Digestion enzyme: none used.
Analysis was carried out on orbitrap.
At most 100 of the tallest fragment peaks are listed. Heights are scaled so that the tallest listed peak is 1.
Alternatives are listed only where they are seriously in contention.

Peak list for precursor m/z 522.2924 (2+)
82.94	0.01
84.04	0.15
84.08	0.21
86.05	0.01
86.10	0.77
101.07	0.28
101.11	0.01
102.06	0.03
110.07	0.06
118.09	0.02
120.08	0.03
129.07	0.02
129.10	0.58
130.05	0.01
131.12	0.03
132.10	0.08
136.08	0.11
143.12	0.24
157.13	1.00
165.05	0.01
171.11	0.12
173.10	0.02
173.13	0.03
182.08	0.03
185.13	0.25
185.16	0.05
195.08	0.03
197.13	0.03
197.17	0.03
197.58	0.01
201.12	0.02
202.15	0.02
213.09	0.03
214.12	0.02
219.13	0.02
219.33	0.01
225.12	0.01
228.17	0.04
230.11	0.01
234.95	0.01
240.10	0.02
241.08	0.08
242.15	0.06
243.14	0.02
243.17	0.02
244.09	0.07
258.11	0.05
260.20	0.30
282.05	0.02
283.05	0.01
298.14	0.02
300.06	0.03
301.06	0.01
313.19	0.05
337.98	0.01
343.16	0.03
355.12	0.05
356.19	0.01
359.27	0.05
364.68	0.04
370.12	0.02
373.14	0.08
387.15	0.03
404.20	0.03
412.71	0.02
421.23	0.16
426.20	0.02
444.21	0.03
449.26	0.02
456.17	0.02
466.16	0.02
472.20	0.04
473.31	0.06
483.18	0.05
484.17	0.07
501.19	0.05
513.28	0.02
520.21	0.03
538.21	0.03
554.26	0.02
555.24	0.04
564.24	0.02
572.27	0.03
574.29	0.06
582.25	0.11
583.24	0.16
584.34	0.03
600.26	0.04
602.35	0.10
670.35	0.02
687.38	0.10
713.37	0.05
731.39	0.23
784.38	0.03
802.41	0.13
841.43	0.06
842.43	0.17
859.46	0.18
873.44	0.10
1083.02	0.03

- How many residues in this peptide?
  It contains 9 residues.

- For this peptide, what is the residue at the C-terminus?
  L/I (leucine or isoleucine).

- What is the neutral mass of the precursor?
  1042.570 Da, obtained as 2 × (m/z − 1.00728).

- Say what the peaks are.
  - y1, 132.10
- y2, 260.20
- y3, 359.27
- y4, 473.31
- y5, 602.35
- y6, 731.39
- y7, 859.46
- b2, 185.13
- b3, 313.19
- b7, 784.38
- y2-NH3, 243.17
- y5-H2O, 584.34
- y7-NH3, 842.43
- y7-H2O^2+, 421.23
- a2, 157.13
- p-H2O^2+, 513.28
- int NV, 214.12
- int VK, 228.17
- int QE-H2O, 240.10
- int EN, 244.09
- int QE, 258.11
- int ENV, 343.16
- int EEN-H2O, 355.12
- int EEN, 373.14
- int QEE, 387.15
- int EENV, 472.20
- int QEEN, 501.19
- immonium E-H2O, 84.04
- immonium K-NH3, 84.08
- immonium L/I, 86.10
- immonium Q, 101.07
- immonium K, 101.11
- immonium E, 102.06

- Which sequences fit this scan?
  ALQEENVKL (0.99)
Likely interfering peptide: GLADLERAQA [z=2] - b2 171.11, b3 242.15, y5 574.29, y6 687.38, y7 802.41, y8 873.44